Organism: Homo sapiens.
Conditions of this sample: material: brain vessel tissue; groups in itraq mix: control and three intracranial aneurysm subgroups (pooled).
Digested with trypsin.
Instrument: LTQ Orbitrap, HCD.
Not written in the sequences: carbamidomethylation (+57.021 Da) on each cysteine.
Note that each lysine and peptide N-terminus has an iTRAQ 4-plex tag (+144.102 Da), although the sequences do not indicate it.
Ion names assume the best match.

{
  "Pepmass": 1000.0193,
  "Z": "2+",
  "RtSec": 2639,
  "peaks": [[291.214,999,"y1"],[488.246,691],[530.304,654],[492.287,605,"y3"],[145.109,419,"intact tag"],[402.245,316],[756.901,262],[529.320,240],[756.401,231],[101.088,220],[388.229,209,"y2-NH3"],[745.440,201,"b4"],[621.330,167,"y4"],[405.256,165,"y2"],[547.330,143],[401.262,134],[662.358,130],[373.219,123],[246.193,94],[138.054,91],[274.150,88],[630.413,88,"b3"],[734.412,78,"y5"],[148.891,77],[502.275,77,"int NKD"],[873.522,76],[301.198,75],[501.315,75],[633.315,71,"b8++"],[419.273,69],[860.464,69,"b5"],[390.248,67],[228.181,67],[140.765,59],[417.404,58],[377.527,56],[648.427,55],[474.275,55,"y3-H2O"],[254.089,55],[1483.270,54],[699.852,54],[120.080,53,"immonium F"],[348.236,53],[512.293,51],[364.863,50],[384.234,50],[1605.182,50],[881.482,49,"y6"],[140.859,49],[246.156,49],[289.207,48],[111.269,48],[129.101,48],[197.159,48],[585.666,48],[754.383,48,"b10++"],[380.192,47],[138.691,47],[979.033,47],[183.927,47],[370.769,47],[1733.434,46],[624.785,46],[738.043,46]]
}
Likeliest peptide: VNKDDEEFIESNK
Assignment confidence: 99%
Alternatives: none found
Modified residues: only the fixed ones; Elemental formula: C78[13C]9H139N20[15N]3O30; Theoretical neutral mass: 1998.0271 Da; Protein match: Ceruloplasmin (CP, P00450); Protein positions: 945-957; Species: Homo sapiens; Neutral mass: 1998.024 Da